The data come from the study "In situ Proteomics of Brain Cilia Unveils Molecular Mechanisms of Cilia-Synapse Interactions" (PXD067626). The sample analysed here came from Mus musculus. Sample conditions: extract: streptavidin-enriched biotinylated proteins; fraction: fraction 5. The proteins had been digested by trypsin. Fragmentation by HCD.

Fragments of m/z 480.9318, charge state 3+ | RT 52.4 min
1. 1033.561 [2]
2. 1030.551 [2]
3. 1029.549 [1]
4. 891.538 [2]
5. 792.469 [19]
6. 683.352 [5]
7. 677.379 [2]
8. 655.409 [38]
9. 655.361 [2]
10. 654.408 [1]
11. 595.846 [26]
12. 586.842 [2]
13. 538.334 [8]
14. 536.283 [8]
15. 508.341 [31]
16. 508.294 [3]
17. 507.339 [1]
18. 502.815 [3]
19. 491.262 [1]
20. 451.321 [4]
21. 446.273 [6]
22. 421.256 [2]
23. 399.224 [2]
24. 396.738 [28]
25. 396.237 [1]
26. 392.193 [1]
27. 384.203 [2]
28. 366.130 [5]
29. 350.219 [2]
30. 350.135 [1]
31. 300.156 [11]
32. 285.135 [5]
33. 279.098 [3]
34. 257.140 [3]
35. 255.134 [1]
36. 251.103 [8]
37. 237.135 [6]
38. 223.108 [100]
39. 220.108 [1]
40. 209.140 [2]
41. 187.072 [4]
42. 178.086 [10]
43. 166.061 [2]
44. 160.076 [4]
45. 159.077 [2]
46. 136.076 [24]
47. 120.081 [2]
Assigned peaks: 223.11 a2+, 655.41 y3+, 508.34 y2+, 396.74 y4++, 595.85 y8++, 136.08 imm. Y, 792.47 y4+, 300.16 DAL internal, 538.33 y7++, 251.10 b2+, 237.14 VH internal, 446.27 y5++, 285.14 HF internal, 366.13 b3+, 187.07 DA internal, 451.32 y1+, 257.14 HF-CO internal, 279.10 YD internal, 502.82 y6++, 891.54 y5+, 159.08 DA-CO internal, 399.22 DALV internal, 350.22 LVH internal, 677.38 y9++, 120.08 imm. F, 421.26 ALVH internal, 586.84 y8-H2O++, 384.20 VHF internal, 209.14 VH-CO internal, 350.14 YDA internal
Likeliest peptide: SYDALVHFGK[+304.2071] (very high, 99%)
Mods: a TMTpro tag on K10
Molecular formula: C61[13C]7H102N14[15N]2O18
Calculated monoisotopic mass: 1439.7734 Da
Matched intensity: 88%
Bond coverage: 9 of 9
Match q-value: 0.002
Source protein: Receptor expression-enhancing protein 1 (Reep1, Q8BGH4)
Residues: 114-123
Organism: Mus musculus
Observed mass: 1439.774 Da